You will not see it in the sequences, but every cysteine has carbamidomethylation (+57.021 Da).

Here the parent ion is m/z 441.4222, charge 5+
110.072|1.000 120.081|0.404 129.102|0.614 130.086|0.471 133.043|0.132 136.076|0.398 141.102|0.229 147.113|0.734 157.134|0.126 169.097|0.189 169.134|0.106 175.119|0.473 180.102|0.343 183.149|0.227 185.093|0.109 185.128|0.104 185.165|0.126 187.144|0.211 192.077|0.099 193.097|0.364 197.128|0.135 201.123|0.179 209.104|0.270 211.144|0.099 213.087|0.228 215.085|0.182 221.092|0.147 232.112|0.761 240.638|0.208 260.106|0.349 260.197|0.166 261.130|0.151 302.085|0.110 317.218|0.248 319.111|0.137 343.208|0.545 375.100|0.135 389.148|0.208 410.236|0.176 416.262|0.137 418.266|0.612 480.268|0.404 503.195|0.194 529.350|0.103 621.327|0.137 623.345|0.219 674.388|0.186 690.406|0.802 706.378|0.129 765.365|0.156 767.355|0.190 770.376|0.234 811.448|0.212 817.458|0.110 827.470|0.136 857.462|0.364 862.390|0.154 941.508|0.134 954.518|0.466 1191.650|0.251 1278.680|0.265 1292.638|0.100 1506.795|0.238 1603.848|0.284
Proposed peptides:
1. CVENPPDLSHLNHPIHPAR (near certain, 99%)
Modifications: only the fixed ones; Precursor mass error: -0.3 ppm; Matched intensity: 37%; Residues the ladder does not order: C1-V2, D7-L8, H10-L11, P14-I15, P17-A18
Fragment assignments: y_1 at 175.119, y_3 at 343.208, y_4 at 480.268, y_4^2+ at 240.638, y_6 at 690.406, y_7 at 827.470, y_8 at 941.508, y_10 at 1191.650, y_11 at 1278.680, y_13 at 1506.795, y_14 at 1603.848, b_2 at 260.106, b_3 at 389.148, b_4 at 503.195, a_1 at 133.043, a_2 at 232.112, imm. H at 110.072

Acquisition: Species listed for the study: Spodoptera frugiperda and Trichoplusia ni. The proteins had been digested by trypsin. Peaks come from MaxQuant's processed lists, in which most multiply charged fragments are given as 1+.